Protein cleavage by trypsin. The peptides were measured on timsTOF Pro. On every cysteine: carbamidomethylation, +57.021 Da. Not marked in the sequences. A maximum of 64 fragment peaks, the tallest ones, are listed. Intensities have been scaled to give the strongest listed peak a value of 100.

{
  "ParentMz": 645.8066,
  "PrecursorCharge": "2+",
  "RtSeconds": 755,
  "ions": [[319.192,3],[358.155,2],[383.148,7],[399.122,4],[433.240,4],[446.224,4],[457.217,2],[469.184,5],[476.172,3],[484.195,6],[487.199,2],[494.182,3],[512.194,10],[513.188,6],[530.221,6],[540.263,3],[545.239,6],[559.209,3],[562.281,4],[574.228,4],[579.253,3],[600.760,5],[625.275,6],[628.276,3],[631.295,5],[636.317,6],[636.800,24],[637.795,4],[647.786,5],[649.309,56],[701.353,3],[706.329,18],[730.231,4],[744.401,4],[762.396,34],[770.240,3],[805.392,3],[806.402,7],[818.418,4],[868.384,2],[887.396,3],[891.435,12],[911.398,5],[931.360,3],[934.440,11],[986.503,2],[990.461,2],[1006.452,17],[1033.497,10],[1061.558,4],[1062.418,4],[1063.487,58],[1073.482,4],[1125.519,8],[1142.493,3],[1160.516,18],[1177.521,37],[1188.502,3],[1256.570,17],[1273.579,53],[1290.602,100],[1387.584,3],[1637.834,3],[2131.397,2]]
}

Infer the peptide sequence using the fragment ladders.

The precursor m/z of 645.8066 at charge 2+ translates to a neutral mass of 1289.599 Da.

y-ion series, C-terminus onward, starting at 19.018 (water plus a proton):
y 319.192: +300.174 = an open gap
y 433.240: +114.048 = N
y 562.281: +129.041 = E
y 649.309: +87.028 = S
y 762.396: +113.087 = L/I
y 891.435: +129.039 = E
y 1006.452: +115.017 = D
y 1063.487: +57.035 = G
y 1177.521: +114.034 = N
The gap from the last y ion to the whole peptide (MH+) is 113.08, which corresponds to L/I

These singly charged ions give only part of the sequence: LNGDELSEN(300.174 Da). L = Leu or Ile.

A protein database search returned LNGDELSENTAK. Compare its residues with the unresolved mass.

TAK weighs 300.180, for the gap of 300.174.
Its calculated mass is 1289.610 Da, and the precursor gives 1289.599.

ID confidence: 99%
Peak labels: 319.192 y3; 433.240 y4; 562.281 y5; 649.309 y6; 762.396 y7; 891.435 y8; 446.224 y8++; 1006.452 y9; 1063.487 y10; 1177.521 y11; 1073.482 b10; 631.295 y6-H2O; 744.401 y7-H2O; 1160.516 y11-NH3; 512.194 b5-NH3; 625.275 b6-NH3; 636.800 precursor-H2O++